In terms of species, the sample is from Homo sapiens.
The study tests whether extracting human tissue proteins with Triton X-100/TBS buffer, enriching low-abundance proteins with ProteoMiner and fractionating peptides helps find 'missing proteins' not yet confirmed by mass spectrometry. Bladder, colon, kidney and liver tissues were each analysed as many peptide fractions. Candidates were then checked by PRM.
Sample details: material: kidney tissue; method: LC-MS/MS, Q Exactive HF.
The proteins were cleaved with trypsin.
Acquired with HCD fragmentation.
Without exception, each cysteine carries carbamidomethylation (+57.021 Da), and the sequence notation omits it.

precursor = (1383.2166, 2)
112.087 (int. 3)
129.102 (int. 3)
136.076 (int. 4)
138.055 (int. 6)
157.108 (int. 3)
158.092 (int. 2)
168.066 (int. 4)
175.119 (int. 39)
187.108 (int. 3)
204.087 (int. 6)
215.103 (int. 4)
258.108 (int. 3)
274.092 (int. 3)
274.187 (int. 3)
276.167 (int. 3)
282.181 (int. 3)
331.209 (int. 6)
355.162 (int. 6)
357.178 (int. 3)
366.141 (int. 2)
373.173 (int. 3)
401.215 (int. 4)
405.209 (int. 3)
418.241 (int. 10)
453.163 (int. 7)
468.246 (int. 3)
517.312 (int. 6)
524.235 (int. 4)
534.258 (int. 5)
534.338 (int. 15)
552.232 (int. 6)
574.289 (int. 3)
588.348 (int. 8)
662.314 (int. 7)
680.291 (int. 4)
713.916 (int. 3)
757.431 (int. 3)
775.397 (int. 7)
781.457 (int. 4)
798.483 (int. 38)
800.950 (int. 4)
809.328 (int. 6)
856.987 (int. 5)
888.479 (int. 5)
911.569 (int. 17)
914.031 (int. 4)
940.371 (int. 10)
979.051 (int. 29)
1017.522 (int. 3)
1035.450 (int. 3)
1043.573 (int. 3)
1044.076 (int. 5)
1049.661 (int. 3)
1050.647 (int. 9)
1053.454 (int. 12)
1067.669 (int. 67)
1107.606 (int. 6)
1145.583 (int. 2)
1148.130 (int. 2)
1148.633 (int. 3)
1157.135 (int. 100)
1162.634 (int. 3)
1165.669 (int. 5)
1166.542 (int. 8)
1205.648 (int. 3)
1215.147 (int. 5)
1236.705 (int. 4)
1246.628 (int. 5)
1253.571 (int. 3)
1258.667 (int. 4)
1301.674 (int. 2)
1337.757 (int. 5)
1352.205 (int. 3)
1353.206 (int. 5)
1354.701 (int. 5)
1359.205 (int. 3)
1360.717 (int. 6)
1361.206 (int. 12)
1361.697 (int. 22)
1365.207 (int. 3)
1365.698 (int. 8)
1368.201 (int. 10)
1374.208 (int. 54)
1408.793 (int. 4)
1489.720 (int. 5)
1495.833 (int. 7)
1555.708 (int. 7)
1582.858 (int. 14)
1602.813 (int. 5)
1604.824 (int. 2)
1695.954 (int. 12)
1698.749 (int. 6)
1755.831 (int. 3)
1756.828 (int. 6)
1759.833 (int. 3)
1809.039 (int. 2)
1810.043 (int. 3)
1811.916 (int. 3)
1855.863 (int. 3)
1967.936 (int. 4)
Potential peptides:
  YSSDVQEMILSSATADRIPIAVSGVR [99%]
Modifications: none
Mass error: +4.4 ppm
Share of listed intensity explained: 72%
Cleavages seen: 18 of 25
From protein: Stalled ribosome sensor GCN1 (GCN1, Q92616)
Protein's organism: Homo sapiens
Neutral mass: 2764.419 Da
What each peak is: 112.087 = Imm-R-NH3 | 136.076 = Imm-Y | 157.108 = y1-H2O | 158.092 = y1-NH3 | 175.119 = y1 | 187.108 = VS internal | 215.103 = DV internal | 258.108 = QE internal | 274.187 = y2 | 282.181 = PIA internal | 331.209 = y3 | 357.178 = VQE internal | 401.215 = y4-NH3 | 418.241 = y4 | 453.163 = b4 | 517.312 = y5 | 524.235 = a5 | 552.232 = b5 | 588.348 = y6 | 680.291 = b6 | 781.457 = y8-NH3 | 798.483 = y8 | 809.328 = b7 | 856.987 = y17^2 | 911.569 = y9 | 940.371 = b8 | 979.051 = y19^2 | 1035.450 = b9-H2O | 1043.573 = y20^2 | 1044.076 = y20^2 M+1 | 1049.661 = y10-H2O | 1050.647 = y10-NH3 | 1053.454 = b9 | 1067.669 = y10 | 1107.606 = y21^2 | 1148.130 = y22-H2O^2 | 1148.633 = y22-NH3^2 | 1157.135 = y22^2 | 1165.669 = y11-NH3 | 1166.542 = b10 | 1205.648 = y23-H2O^2 | 1236.705 = y12-NH3 | 1246.628 = b24^2 | 1253.571 = b11 | 1301.674 = y25^2 | 1337.757 = y13-NH3 | 1374.208 = precursor-H2O^2 | 1408.793 = y14-NH3 | 1495.833 = y15-NH3 | 1582.858 = y16-NH3 | 1695.954 = y17-NH3 | 1698.749 = b16 | 1809.039 = y18-NH3 | 1810.043 = y18-NH3 M+1 | 1967.936 = b18